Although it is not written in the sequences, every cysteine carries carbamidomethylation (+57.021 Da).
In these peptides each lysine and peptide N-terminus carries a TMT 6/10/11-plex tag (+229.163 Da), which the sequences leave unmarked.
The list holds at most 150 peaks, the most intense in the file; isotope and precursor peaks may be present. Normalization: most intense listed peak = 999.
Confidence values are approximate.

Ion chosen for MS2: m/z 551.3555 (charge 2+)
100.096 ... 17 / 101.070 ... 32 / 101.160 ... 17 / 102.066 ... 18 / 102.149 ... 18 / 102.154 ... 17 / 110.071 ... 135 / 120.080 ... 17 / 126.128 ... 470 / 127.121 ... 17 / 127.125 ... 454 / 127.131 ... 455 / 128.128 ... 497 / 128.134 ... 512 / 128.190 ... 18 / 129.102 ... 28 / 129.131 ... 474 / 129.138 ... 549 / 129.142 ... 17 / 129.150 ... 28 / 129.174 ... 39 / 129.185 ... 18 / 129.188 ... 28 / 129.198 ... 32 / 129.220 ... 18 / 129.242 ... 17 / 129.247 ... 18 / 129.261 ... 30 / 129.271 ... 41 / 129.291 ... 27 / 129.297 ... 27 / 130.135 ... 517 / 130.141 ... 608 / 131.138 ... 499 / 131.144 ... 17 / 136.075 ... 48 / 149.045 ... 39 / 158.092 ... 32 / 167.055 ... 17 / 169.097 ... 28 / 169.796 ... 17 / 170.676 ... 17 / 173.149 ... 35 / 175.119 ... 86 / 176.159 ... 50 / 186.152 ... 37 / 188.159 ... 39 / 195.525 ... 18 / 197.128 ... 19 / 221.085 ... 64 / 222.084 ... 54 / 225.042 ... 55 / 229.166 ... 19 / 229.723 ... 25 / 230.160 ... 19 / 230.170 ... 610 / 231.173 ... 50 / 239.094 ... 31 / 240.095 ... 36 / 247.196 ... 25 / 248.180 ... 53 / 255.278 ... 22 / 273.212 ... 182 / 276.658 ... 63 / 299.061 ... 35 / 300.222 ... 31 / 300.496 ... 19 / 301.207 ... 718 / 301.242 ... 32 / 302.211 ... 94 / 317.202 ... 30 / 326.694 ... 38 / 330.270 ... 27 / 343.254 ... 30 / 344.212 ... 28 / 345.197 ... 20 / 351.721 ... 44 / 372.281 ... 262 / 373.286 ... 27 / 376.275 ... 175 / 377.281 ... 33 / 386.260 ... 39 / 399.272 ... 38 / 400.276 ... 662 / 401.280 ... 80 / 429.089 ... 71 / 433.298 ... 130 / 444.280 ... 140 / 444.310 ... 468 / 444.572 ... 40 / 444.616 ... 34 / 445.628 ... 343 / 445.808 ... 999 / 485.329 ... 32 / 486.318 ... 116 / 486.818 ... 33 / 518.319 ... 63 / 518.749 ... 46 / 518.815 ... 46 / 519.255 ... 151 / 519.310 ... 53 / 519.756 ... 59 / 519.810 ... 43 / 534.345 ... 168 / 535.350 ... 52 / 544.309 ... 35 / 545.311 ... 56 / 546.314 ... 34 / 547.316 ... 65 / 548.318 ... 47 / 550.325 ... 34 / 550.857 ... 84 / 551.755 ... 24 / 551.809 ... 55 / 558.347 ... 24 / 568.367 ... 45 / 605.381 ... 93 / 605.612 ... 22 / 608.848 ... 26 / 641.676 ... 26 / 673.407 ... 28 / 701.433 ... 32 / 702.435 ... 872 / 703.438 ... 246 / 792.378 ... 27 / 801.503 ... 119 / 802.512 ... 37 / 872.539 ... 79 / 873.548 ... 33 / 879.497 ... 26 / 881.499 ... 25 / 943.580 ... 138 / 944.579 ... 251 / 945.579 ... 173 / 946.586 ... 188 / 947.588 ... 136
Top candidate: AVPATGK
ID confidence: 99%
Modified residues: only the fixed ones
Molecular formula: C44[13C]8H90N10[15N]2O13
Explained intensity: 61%
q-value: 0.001
Residues the ladder does not order: none
Peak assignments:
| m/z | ion |
|---|---|
| 376.28 | y1 |
| 433.30 | y2 |
| 534.35 | y3 |
| 605.38 | y4 |
| 702.44 | y5 |
| 351.72 | y5²⁺ |
| 801.50 | y6 |
| 301.21 | b1 |
| 400.28 | b2 |
| 568.37 | b4 |
| 273.21 | a1 |
| 372.28 | a2 |
| 230.17 | tag ion |
| 126.13 | tag reporter |
| 127.12 | tag reporter |
| 127.13 | tag reporter |
| 127.13 | tag reporter |
| 128.13 | tag reporter |
| 128.13 | tag reporter |
| 129.13 | tag reporter |
| 129.14 | tag reporter |
| 129.14 | tag reporter |
| 130.14 | tag reporter |
| 130.14 | tag reporter |
| 131.14 | tag reporter |
| 131.14 | tag reporter |
| 231.17 | tag ion iso1 |
| 302.21 | b1 iso1 |
| 373.29 | a2 iso1 |
| 377.28 | y1 iso1 |
| 401.28 | b2 iso1 |
| 535.35 | y3 iso1 |
| 703.44 | y5 iso1 |
| 802.51 | y6 iso1 |

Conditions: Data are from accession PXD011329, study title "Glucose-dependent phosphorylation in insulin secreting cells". This one is from Rattus norvegicus. Sample details: strain: INS-1E; material: cell lysate; medium: Krebs-Ringer bicarbonate HEPES buffer; multiplexed conditions: high glucose 16.7 mM and low glucose 2.5 mM at 5, 30 and 60 min. Proteolytic enzyme: trypsin. Acquisition was done on LTQ Orbitrap Elite.